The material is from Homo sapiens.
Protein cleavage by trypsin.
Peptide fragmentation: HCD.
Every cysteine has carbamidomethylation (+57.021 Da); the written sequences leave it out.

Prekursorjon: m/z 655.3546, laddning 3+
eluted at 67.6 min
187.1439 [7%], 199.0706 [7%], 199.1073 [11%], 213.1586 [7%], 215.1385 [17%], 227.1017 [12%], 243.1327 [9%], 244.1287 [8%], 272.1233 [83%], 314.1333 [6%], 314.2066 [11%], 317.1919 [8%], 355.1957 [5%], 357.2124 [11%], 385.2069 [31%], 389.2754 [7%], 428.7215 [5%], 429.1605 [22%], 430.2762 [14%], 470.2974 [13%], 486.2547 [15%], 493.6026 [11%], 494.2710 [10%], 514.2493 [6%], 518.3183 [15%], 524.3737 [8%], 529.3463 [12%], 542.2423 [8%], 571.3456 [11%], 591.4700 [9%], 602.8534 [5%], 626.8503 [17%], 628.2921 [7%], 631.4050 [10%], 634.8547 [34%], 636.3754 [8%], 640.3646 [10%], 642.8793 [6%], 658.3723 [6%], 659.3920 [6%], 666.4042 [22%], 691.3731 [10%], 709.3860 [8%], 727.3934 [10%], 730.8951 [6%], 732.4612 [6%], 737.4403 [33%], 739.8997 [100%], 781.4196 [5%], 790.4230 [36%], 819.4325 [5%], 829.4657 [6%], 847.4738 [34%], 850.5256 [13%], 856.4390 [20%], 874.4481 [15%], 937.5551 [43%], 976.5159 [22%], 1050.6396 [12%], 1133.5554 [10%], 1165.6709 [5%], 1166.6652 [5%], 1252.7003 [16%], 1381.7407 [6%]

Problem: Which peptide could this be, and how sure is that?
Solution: [Carbamyl]-EVLTPESDISIAHVLAAR
How sure: secure, 99%

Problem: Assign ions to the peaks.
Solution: [(317.1919, "y3"), (430.2762, "y4"), (529.3463, "y5"), (666.4042, "y6"), (737.4403, "y7"), (850.5256, "y8"), (937.5551, "y9"), (1050.6396, "y10"), (1165.6709, "y11"), (1252.7003, "y12"), (626.8503, "y12^2"), (1381.7407, "y13"), (691.3731, "y13^2"), (739.8997, "y14^2"), (790.4230, "y15^2"), (272.1233, "b2"), (385.2069, "b3"), (486.2547, "b4"), (730.8951, "y14-H2O^2"), (781.4196, "y15-H2O^2"), (244.1287, "a2"), (357.2124, "a3"), (187.1439, "int LT-CO"), (199.1073, "int TP"), (213.1586, "int VL"), (215.1385, "int LT"), (227.1017, "int PE"), (314.1333, "int PES"), (314.2066, "int VLT"), (429.1605, "int PESD"), (542.2423, "int PESDI"), (1166.6652, "y11 M+1")]

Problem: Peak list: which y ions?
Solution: y3, y4, y5, y6, y7, y8, y9, y10, y11, y12, y13, y14 and y15.

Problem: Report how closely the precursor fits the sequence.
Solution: The error is +2.3 ppm relative to the theoretical m/z of 655.3531.